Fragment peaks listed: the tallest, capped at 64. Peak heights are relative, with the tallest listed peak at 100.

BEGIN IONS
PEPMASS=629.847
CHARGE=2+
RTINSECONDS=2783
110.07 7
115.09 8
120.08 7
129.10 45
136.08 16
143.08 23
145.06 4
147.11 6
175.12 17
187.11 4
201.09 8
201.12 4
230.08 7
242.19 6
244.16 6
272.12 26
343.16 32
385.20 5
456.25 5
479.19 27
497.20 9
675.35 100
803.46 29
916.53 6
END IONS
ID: AAEALKPAGQFR, probability 0.99
Elemental formula: C56H91N17O16
Explained intensity: 60%
Observed mass: 1257.679 Da
Stretches of unproven order: P7-F11
Ions assigned: 115.09 (a2), 120.08 (Imm-F), 143.08 (b2), 175.12 (y1), 201.09 (internal AE), 242.19 (internal LK), 272.12 (b3), 343.16 (b4), 385.20 (internal AEAL), 456.25 (b5), 675.35 (y6), 916.53 (y8)

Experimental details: The digest was prepared with trypsin. The measurements used Q Exactive HF as the mass spectrometer and HCD for fragmentation.